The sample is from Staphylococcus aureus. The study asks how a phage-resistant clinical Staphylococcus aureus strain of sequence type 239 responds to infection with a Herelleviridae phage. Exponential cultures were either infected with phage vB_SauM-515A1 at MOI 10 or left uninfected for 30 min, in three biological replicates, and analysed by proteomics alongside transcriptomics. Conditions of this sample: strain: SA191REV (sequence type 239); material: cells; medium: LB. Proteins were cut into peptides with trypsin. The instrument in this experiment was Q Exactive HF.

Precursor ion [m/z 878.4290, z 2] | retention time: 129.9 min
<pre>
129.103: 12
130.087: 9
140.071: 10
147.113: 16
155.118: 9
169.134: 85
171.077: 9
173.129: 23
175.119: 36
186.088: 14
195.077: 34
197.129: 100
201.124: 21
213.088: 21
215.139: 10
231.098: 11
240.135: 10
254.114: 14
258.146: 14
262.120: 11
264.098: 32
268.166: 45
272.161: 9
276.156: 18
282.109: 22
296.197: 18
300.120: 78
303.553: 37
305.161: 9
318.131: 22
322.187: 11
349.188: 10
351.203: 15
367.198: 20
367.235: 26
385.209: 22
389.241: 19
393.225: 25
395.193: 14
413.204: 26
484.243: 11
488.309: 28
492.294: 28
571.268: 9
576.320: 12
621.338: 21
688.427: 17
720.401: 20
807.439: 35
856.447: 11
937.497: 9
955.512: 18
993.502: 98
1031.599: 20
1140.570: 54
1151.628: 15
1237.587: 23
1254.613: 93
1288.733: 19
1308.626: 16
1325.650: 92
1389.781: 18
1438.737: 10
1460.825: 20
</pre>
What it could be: {"ETSIANFDASVEVAFR": "99%"}
Modified residues: none; Mass error: -2.3 ppm; Intensity explained: 51%; Bond coverage: 13 of 15; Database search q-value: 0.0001; From protein: Large ribosomal subunit protein uL1 (rplA, P66091); Protein positions: 32-47; Organism: Staphylococcus aureus; Neutral mass: 1754.843 Da; Order taken from the database: E1-T2, D8-A9
Annotation: internal-SI-CO (173.129), y1 (175.119), internal-AN (186.088), internal-SI (201.124), b2-H2O (213.088), b2 (231.098), internal-ASV-H2O (240.135), internal-ASV (258.146), internal-NF (262.120), internal-SIA (272.161), b3-H2O (300.120), y2-NH3 (305.161), b3 (318.131), y2 (322.187), y3 (393.225), b4-H2O (413.204), b5-H2O (484.243), y4 (492.294), y5 (621.338), y6 (720.401), y7 (807.439), y9 (993.502), y10 (1140.570), y11-NH3 (1237.587), y11 (1254.613), y12-NH3 (1308.626), y12 (1325.650), y13 (1438.737)
Likely also present: VPVATGSLTELTVVLEK, 2+, precursor 878.51. Ions: y1 (147.113), b2 (197.129), y2 (276.156), b3 (296.197), b4 (367.235), y3 (389.241), y4 (488.309), y6 (688.427), b10 (955.512), y9 (1031.599), y12 (1288.733), y13 (1389.781), y14 (1460.825)